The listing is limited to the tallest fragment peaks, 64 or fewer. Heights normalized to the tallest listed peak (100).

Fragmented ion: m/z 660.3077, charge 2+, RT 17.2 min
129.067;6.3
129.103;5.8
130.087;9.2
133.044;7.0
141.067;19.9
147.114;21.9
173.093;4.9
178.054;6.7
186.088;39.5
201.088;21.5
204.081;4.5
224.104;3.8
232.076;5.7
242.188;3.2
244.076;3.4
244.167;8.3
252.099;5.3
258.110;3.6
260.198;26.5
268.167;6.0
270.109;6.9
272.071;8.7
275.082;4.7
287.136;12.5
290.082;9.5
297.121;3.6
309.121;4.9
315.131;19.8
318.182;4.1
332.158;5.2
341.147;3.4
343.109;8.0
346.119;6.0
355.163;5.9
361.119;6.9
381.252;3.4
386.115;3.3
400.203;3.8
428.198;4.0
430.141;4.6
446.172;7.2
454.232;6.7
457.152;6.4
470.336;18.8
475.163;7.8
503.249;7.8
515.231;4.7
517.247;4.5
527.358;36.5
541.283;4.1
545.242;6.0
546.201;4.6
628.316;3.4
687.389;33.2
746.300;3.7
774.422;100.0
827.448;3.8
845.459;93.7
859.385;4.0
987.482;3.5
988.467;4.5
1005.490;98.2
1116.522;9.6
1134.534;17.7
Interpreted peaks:
y1 +K	147.114
y2 +L	260.198
y4 +PI	470.336
y5 +G	527.358
y6 +C[Carbamidomethyl]	687.389
y7 +S	774.422
y8 +A	845.459
y9 +C[Carbamidomethyl]	1005.490
y9^2+	503.249
y10 +E	1134.534
b3 +GGA	186.088
b4 +E	315.131
b5 +C[Carbamidomethyl]	475.163
b6 +A	546.201
y1-H2O	129.103
y1-NH3	130.087
y2-H2O	242.188
y8-H2O	827.448
y9-H2O	987.482
y9-NH3	988.467
y10-H2O	1116.522
b4-H2O	297.121
b5-H2O	457.152
a4	287.136
GA internal	129.067
AE-CO internal	173.093
AE internal	201.088
C[Carbamidomethyl]A-CO internal	204.081
C[Carbamidomethyl]A internal	232.076
GAE internal	258.110
GPI internal	268.167
EC[Carbamidomethyl]-H2O internal	272.071
EC[Carbamidomethyl] internal	290.082
AEC[Carbamidomethyl]-H2O internal	343.109
AEC[Carbamidomethyl] internal	361.119
GPIL internal	381.252
C[Carbamidomethyl]GPI internal	428.198
immonium C(cam)	133.044
Sequence: GGAEC[Carbamidomethyl]ASC[Carbamidomethyl]GPILK
Chance of being right: 0.99
Explained intensity: 83%; Cleavages seen: 9 of 12

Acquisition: The sample material stems from Candidatus Kuenenia stuttgartensis. French press lysis, SEC (Superdex 200, 100 mM ammonium bicarbonate), GAPDH internal standard, DTT/IAA, trypsin digestion, C18 desalting, nano-LC-MS/MS on Orbitrap Fusion, 60 min gradient. Recorded for this sample: run type: fraction series; strain: CSTR1; material: cell extract; extract: size exclusion fraction F18 (0.5 mL); fraction: F18. The enzyme used for digestion was trypsin. Fragmentation was carried out by HCD, with Orbitrap Fusion as the instrument.